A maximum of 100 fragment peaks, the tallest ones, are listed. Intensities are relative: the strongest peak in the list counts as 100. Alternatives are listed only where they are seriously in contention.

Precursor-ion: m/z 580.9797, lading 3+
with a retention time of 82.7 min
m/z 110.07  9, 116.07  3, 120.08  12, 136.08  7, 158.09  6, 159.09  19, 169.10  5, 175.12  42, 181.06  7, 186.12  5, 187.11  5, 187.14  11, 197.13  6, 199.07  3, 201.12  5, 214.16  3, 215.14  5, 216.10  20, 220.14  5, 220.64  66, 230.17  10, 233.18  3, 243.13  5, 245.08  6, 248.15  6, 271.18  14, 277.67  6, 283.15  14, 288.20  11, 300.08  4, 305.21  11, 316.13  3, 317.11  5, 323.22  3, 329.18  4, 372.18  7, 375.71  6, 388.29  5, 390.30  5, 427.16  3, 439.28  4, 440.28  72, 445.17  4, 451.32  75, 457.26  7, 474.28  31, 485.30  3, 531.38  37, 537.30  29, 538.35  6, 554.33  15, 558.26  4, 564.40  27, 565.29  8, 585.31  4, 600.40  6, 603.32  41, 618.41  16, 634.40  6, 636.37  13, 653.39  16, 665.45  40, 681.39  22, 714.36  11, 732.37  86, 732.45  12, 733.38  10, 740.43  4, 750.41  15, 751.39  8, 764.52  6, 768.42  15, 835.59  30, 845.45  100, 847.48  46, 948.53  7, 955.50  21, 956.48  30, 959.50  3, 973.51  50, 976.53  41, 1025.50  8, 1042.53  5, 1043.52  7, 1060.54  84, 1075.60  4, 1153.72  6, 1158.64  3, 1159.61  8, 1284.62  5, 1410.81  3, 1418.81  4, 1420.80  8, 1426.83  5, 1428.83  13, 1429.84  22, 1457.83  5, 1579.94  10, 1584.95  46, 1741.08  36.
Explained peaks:
y1 +R	175.12
y2 +L	288.20
y3 +W	474.28
y4 +E	603.32
y5 +E	732.37
y6 +L	845.45
y7 +Q	973.51
y8 +S	1060.54
y9 +V	1159.61
b3 +[TMTpro]-YNV	681.39
b4 +S	768.42
y1-NH3	158.09
y2-NH3	271.18
y3-NH3	457.26
y4-H2O	585.31
y5-H2O	714.36
y7-H2O	955.50
y7-NH3	956.48
y8-H2O	1042.53
y8-NH3	1043.52
b2-NH3	565.29
b4-H2O	750.41
b4-NH3	751.39
a1	440.28
a2	554.33
a3	653.39
a4	740.43
internal VS-H2O	169.10
internal VS	187.11
internal LE-CO	215.14
internal SQ	216.10
internal LE	243.13
internal EW	316.13
internal SQL	329.18
internal LEE	372.18
internal EEW-H2O	427.16
internal EEW	445.17
internal LEEW	558.26
imm Y	136.08
imm W	159.09
intact tag	305.21
Top candidate: [TMTpro]-YNVSQLEEWLR
Certainty: 99%
Modifications: a TMTpro tag on the N-terminus; Explained intensity: 51%; Bonds covered: 9 of 10; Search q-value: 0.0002; Species: Rattus norvegicus
Likely interfering peptide: [TMTpro]-LLSNDEVTIK[TMTpro]/3 at m/z 580.68, with y1 451.32, b2 531.38, y2 564.40, b3 618.41, y3 665.45, y4 764.52, b5 847.48, b6 976.53, b7 1075.60

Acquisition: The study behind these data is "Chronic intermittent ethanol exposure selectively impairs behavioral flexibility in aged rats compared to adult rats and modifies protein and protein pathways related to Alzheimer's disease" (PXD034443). Source species: Rattus norvegicus. Conditions of this sample: material: hippocampus; time: young adult (8 weeks old at start); tmt mix: ethanol gavage and water gavage rats; fraction: 6. Peptides were produced with trypsin as the protease. These spectra were measured on Q Exactive HF.